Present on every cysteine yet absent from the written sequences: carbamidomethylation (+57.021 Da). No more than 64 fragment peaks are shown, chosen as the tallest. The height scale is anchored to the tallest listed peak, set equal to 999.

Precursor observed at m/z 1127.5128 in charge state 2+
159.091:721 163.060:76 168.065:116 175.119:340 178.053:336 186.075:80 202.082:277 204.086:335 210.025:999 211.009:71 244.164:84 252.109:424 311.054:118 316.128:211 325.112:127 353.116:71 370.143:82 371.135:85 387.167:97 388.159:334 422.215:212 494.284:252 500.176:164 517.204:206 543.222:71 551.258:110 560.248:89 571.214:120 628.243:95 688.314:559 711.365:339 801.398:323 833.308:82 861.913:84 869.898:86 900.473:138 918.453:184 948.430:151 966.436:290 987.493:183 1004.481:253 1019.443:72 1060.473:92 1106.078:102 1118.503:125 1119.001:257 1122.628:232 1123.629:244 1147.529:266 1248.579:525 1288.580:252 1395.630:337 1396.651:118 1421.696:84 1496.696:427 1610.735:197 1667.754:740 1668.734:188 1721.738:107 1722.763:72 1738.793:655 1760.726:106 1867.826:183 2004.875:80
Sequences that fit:
1. MDGDLWDKVLDENNDYRR, probability 90%
Formula: C95H144N28O34S
Calculated mass: 2253.0120 Da
Precursor error: -0.4 ppm
Bonds covered: 8 of 17
Residues whose order the peaks leave open: M1-D2, G3-D4, W6-D7, K8-V9, L10-D11, E12-D15, Y16-R17
What each peak is: 159.091 (imm. W); 175.119 (y_1); 711.365 (y_11^2); 966.436 (y_7); 1119.001 (precursor-NH3^2); 1004.481 (y_16^2); 1288.580 (b_11); 494.284 (y_3); 918.453 (y_14^2); 948.430 (y_7-H2O); 1118.503 (precursor-H2O^2); 1760.726 (b_15); 1060.473 (b_9); 861.913 (y_13^2); 1421.696 (y_11); 833.308 (b_7)

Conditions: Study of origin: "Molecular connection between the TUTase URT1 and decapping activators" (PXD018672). Species: Arabidopsis thaliana. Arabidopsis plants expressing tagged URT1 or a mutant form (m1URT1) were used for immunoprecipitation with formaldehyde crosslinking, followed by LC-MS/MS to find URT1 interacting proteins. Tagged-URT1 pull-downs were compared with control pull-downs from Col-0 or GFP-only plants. Enzyme used for proteolysis: trypsin.